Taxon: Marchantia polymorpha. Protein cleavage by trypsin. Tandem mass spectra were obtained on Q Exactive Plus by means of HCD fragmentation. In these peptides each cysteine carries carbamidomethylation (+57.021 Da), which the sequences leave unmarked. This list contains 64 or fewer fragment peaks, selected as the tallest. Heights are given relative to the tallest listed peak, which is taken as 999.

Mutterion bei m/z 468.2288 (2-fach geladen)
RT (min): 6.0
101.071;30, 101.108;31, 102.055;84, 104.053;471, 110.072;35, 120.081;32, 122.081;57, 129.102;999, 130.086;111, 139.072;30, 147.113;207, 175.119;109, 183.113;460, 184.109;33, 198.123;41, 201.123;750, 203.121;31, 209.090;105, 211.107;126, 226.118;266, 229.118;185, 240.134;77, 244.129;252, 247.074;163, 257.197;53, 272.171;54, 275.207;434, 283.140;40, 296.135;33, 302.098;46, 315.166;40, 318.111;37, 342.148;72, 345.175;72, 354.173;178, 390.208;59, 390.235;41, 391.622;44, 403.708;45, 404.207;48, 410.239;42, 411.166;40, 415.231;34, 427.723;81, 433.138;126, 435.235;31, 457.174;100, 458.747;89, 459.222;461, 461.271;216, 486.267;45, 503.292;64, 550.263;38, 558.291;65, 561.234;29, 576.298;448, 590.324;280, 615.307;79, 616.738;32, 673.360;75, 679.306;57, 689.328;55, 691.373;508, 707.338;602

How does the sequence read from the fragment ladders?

The uncharged mass of the precursor at m/z 468.2288 (2+) is 934.443 Da.

The y ladder begins at 19.018 (water plus a proton) and is read from the C-terminus:
y1 147.113: +128.095 = K
y2 275.207: +128.094 = K
y3 390.235: +115.028 = D
y4 461.271: +71.036 = A
y5 576.298: +115.027 = D
y6 707.338: +131.040 = M
How far from the last y ion to MH+? 228.11 = a gap consistent with D + L/I, or E + V, or M + P

Partial sequence: [gap 228.11]MDADKK.

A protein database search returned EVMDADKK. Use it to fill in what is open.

The gap of 228.11 is EV, calculated 228.111.
The peptide's calculated mass is 934.443 Da.

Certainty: confident
Marked peaks: 101.108 (Imm-K), 102.055 (a1), 104.053 (Imm-M), 129.102 (y1-18), 130.086 (y1-17), 147.113 (y1), 201.123 (a2), 211.107 (b2-18), 229.118 (b2), 244.129 (int(DK)), 247.074 (int(MD)), 257.197 (y2-18), 275.207 (y2), 302.098 (int(DAD)), 315.166 (int(ADK)), 318.111 (int(MDA)), 342.148 (b3-18), 354.173 (y6^2), 390.235 (y3), 403.708 (y7^2), 433.138 (int(MDAD)), 457.174 (b4-18), 459.222 (precursor-18^2), 461.271 (y4), 558.291 (y5-18), 576.298 (y5), 689.328 (y6-18), 707.338 (y6)